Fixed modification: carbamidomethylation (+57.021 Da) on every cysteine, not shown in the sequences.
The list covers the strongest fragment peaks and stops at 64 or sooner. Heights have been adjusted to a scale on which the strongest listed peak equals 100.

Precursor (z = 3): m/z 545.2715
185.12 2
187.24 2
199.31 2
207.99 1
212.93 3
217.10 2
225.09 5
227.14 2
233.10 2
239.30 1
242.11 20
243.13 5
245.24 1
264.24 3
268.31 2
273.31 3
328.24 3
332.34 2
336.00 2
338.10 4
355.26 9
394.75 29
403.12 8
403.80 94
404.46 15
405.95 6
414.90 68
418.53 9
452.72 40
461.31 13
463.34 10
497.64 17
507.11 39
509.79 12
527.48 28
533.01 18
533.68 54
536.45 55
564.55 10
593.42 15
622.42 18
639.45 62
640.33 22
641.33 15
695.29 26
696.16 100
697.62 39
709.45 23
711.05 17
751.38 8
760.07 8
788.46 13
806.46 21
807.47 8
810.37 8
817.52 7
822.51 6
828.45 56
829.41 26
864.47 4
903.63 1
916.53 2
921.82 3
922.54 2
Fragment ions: 355.26 y6++, 394.75 y7-H2O++, 403.80 y7++, 405.95 b7-H2O++, 414.90 b7++, 461.31 y8++, 463.34 b8++, 507.11 b9++, 564.55 b10++, 622.42 y5+, 709.45 y6+, 788.46 y7-H2O+, 806.46 y7+, 807.47 y7+ 13C, 810.37 b7-H2O+, 828.45 b7+, 829.41 b7+ 13C
Assignment: LFHVSEDPSDLNEK[Label:2H(4)] [0.99]
Molecular formula: C71H104[2H]4N18O26 | Theoretical neutral mass: 1632.7933 Da | Matched intensity: 41% | Cleavages seen: 5 of 13 | Taxon: Homo sapiens

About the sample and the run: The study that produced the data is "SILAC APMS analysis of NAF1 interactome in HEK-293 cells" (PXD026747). organism=Homo sapiens. Sample conditions: strain: Flp-In T-REx 293; material: cells; time: 3 h induction. Protein digestion was performed with trypsin. Analysis was carried out on LTQ Orbitrap Elite. Expect fragment mass errors of up to 0.5 m/z.